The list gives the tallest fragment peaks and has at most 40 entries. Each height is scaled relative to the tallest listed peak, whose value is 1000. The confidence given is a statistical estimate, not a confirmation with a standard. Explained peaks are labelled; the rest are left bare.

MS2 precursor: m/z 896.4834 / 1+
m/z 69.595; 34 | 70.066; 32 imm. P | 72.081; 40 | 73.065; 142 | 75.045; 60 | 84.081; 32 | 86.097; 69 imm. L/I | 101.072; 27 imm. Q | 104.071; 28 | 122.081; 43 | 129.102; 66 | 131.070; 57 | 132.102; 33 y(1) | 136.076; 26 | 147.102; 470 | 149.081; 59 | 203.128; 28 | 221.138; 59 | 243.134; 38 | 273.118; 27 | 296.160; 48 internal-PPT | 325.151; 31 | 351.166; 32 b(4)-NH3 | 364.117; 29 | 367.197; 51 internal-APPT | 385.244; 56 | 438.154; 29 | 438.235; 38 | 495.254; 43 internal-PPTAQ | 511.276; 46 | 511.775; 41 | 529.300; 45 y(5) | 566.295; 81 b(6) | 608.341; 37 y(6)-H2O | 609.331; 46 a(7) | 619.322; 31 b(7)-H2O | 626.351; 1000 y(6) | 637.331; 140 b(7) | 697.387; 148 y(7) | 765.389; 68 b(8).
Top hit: AQAPPTAQL (prob. 0.99)
Chemical formula: C39H65N11O13
Calculated mass: 895.4763 Da
Error: -0.2 ppm
Cleavages seen: 6 of 8
Protein: Transcriptional activator Myb (MYB, P10242)
Position in protein: 224-232
Organism: Homo sapiens
Order not shown by the fragments: A1-Q2, P5-T6

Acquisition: Taxon: Homo sapiens. Experimental condition: strain: HMy2.C1R transfected with HLA-B*40:02; material: B lymphoblastoid cells; extract: HLA class I-bound peptides (W6/32 immunoaffinity, acid elution). The peptides were not produced by a protease digestion step. Acquisition: HCD on Q Exactive.